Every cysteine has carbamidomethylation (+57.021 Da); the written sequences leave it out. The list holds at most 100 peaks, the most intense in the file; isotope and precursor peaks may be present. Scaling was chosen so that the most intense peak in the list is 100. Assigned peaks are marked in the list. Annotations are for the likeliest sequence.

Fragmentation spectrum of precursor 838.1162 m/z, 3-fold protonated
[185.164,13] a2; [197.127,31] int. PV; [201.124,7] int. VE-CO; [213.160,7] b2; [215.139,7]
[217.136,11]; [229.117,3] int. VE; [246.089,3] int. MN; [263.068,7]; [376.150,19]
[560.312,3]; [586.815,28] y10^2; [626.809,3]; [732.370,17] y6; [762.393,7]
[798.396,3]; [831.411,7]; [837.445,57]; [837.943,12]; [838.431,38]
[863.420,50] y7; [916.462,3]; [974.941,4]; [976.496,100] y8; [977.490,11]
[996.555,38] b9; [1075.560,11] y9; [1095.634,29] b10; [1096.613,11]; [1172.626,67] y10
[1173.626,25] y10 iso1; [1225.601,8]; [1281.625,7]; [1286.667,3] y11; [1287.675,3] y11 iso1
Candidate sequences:
1) LVQALKDVEVMNPVIMLDEIDK, probable, 90%
Cleavages seen: 9 of 21; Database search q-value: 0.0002; Protein's organism: Pseudomonas putida; Measured neutral mass: 2511.327 Da; Order not fixed by the main ion series: L1-V2, Q3-E9, L17-K22

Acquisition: Species sampled: Pseudomonas putida KT2440. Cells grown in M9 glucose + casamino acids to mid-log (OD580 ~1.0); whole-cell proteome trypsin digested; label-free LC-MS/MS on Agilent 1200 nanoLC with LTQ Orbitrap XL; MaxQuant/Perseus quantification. Proteins were subjected to digestion with trypsin. Data were collected on LTQ Orbitrap XL.